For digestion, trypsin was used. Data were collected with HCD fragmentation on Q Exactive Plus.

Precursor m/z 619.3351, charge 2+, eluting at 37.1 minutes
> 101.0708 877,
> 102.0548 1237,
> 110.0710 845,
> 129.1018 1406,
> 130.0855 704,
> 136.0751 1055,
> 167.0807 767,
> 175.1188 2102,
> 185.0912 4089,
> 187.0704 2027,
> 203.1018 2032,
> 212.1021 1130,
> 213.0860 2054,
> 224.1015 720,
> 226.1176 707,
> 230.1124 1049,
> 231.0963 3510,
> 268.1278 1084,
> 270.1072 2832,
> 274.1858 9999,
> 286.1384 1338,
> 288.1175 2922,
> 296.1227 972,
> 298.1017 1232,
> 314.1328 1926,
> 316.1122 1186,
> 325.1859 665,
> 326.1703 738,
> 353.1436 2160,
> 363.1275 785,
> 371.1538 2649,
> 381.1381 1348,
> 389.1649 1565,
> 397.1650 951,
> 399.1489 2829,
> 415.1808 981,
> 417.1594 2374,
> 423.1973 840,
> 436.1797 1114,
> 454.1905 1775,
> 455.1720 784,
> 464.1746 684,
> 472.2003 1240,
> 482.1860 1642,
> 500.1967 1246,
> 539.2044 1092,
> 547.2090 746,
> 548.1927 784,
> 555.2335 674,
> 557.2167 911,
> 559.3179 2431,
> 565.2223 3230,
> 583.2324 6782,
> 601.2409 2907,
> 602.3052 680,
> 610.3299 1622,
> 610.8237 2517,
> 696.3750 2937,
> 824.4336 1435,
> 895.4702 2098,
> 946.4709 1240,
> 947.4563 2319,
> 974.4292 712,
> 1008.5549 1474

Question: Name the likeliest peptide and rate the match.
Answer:
1. QTLAQHGIDVR (confident)

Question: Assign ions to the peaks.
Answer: a1 at 101.0708 | immonium H at 110.0710 | y1 at 175.1188 | b2-H2O at 212.1021 | b2-NH3 at 213.0860 | b2 at 230.1124 | y2 at 274.1858 | internal GID at 286.1384 | b3-H2O at 325.1859 | b3-NH3 at 326.1703 | internal HGID at 423.1973 | y5 at 559.3179 | prec-H2O^2 at 610.3299 | prec-NH3^2 at 610.8237 | y6 at 696.3750 | y7 at 824.4336 | y8 at 895.4702 | b9-H2O at 946.4709 | b9-NH3 at 947.4563 | y9 at 1008.5549

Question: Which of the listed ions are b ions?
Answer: b2.

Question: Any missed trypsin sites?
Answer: No site was missed.

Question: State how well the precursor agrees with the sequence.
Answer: Against the calculated m/z of 619.3360, the error is -1.5 ppm.